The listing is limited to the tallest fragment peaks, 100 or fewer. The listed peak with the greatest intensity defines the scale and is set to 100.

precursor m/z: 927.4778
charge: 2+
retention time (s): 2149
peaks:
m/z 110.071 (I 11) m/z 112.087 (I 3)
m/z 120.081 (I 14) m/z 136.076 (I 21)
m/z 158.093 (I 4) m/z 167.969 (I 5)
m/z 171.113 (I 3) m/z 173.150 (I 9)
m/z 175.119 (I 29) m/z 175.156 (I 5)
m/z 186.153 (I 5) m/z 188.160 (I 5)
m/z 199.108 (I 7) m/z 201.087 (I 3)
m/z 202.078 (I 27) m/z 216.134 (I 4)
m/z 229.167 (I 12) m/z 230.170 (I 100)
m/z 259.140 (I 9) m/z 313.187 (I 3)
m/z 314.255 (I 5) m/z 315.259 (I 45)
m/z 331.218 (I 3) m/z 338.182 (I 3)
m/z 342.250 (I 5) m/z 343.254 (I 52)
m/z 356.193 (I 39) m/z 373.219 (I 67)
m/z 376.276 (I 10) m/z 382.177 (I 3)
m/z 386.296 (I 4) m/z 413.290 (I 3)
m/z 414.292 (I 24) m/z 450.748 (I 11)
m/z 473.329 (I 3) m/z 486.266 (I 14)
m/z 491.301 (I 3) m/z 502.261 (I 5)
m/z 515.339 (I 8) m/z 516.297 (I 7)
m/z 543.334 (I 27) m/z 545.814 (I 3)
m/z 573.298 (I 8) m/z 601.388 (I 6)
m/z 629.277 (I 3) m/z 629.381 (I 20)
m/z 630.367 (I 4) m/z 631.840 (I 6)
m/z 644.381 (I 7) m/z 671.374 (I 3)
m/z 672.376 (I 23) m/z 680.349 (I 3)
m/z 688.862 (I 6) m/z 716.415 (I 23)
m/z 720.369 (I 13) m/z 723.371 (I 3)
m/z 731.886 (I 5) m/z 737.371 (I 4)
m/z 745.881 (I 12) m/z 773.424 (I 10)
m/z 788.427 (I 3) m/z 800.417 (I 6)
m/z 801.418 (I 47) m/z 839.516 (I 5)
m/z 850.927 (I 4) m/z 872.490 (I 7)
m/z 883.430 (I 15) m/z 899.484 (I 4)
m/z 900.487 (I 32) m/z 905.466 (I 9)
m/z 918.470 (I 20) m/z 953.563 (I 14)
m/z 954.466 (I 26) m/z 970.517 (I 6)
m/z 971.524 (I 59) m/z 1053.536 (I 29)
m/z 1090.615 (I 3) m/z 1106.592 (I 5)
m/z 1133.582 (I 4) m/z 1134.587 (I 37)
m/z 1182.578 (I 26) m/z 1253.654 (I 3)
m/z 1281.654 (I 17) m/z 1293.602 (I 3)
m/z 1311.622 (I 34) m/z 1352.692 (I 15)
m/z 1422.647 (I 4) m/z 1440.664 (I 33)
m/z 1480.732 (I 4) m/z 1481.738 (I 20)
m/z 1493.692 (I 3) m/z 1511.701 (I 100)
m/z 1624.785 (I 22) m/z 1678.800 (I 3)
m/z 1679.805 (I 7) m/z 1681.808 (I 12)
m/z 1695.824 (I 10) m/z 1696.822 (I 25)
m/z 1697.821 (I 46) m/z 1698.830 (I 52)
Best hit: [+229.1629]-IAEEEVAYFAEPTR
Probability: 99%
Theoretical neutral mass: 1852.9410 Da | Order taken from the database: P12-T13
Labelled peaks: imm(R-NH3) (112.087), imm(F) (120.081), imm(Y) (136.076), y(1)-NH3 (158.093), int(VA) (171.113), y(1) (175.119), int(PT) (199.108), int(AE) (201.087), intact tag (230.170), y(2)-NH3 (259.140), a(1) (315.259), b(1) (343.254), y(3)-NH3 (356.193), y(3) (373.219), int(AYF) (382.177), a(2) (386.296), b(2) (414.292), y(4) (502.261), a(3) (515.339), b(3) (543.334), y(5) (573.298), a(4) (644.381), b(4) (672.376), y(6) (720.369), a(5) (773.424), b(5) (801.418), a(6) (872.490), y(7) (883.430), b(6) (900.487), prec-H2O++ (918.470), y(8) (954.466), b(7) (971.524), y(9) (1053.536), a(8) (1106.592), b(8) (1134.587), y(10) (1182.578), a(9) (1253.654), b(9) (1281.654), y(11)-H2O (1293.602), y(11) (1311.622), b(10) (1352.692), y(12)-H2O (1422.647), y(12) (1440.664), b(11) (1481.738), y(13)-H2O (1493.692), y(13) (1511.701)

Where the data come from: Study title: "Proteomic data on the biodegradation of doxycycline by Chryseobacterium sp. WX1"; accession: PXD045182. The sample was sourced from Chryseobacterium sp. P567. Recorded for this sample: strain: WX1; material: cells; time: 24 h; medium: doxycycline degradation medium. Digestion was done with trypsin. Run on Orbitrap Exploris 480, fragmented with HCD.